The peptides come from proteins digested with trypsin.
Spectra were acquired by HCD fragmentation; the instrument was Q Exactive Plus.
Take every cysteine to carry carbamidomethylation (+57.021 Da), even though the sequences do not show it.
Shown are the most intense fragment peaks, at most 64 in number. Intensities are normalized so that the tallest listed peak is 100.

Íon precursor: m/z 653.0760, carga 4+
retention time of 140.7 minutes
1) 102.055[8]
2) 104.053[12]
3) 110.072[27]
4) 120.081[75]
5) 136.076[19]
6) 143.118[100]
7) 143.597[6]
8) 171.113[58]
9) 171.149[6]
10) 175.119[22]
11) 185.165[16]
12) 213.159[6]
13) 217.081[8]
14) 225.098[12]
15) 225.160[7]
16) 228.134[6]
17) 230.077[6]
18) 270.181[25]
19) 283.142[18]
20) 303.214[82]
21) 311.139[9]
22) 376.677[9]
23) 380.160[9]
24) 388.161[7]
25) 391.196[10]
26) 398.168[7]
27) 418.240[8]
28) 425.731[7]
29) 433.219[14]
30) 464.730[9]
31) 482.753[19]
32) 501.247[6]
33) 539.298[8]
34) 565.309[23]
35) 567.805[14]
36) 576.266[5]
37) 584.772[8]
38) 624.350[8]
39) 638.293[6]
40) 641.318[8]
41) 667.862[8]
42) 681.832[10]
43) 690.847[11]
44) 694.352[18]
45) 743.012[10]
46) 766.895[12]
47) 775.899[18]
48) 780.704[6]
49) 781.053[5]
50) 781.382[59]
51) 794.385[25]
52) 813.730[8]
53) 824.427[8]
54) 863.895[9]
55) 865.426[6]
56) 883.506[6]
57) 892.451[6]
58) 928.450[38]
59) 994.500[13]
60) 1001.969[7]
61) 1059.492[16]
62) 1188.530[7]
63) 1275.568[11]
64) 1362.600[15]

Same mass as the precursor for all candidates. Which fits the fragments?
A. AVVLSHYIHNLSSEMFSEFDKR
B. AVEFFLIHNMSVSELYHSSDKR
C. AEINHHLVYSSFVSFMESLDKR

The answer is A. Tally of matched b and y ions: 27 for A, 5 for B and 4 for C.

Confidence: 0.99
Peak assignments: {"y1 +R": 175.119, "y2 +K": 303.214, "y3 +D": 418.240, "y4 +F": 565.309, "y5 +E": 694.352, "y6 +S": 781.382, "y6^2+": 391.196, "y7 +F": 928.450, "y7^2+": 464.730, "y8 +M": 1059.492, "y9 +E": 1188.530, "y10 +S": 1275.568, "y10^2+": 638.293, "y11 +S": 1362.600, "y14^2+ +HNL": 863.895, "y14^3+": 576.266, "y16^2+ +YI": 1001.969, "y18^3+ +SH": 743.012, "y19^3+ +L": 780.704, "y20^3+ +V": 813.730, "b2 +AV": 171.113, "b3 +V": 270.181, "b8": 883.506, "b10^2+ +HN": 567.805, "b11^2+ +L": 624.350, "b12^2+ +S": 667.862, "b14^2+ +SE": 775.899, "y2-NH3^2+": 143.597, "b14-H2O^2+": 766.895, "a2": 143.118, "internal VL-CO": 185.165, "internal VL": 213.159, "internal SE": 217.081, "internal SH": 225.098, "internal NL": 228.134, "internal SHY": 388.161, "internal LSHY": 501.247, "immonium E": 102.055, "immonium M": 104.053, "immonium H": 110.072, "immonium F": 120.081, "immonium Y": 136.076}